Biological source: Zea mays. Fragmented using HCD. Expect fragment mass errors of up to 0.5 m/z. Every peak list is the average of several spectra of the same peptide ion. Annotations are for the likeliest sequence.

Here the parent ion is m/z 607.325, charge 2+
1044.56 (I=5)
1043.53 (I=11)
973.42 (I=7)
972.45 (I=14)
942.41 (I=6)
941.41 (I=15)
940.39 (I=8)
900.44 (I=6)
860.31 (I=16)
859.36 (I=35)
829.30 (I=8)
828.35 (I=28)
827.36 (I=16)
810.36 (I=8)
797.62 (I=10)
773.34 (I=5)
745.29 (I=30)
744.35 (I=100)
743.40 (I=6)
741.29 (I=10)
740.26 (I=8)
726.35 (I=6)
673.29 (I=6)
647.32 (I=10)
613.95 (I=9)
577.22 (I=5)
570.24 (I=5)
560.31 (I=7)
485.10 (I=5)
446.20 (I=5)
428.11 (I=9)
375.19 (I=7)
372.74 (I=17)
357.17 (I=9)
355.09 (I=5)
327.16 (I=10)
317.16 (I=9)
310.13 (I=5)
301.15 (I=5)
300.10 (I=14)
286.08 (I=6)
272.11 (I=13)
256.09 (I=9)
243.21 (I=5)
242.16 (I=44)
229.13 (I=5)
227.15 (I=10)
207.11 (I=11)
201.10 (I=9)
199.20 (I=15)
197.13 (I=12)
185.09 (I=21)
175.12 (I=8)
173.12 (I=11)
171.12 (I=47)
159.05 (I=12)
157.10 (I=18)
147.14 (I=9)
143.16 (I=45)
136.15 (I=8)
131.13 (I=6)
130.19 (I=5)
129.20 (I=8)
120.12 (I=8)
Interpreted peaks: 147.14 y1; 317.16 y3; 446.20 y4; 560.31 y5; 647.32 y6; 744.35 y7; 372.74 y7(2+); 859.36 y8; 972.45 y9; 1043.53 y10; 171.12 b2; 242.16 b3; 355.09 b4; 300.10 y3-NH3; 726.35 y7-H2O; 143.16 a2; 327.16 a4; 745.29 y7 iso1; 860.31 y8 iso1; 973.42 y9 iso1; 1044.56 y10 iso1
Interpretation: GLALDPSNEGLK (99%)
Calculated mass: 1212.6350 Da | Intensity explained: 53% | Order not fixed by the main ion series: G1-L2, G10-L11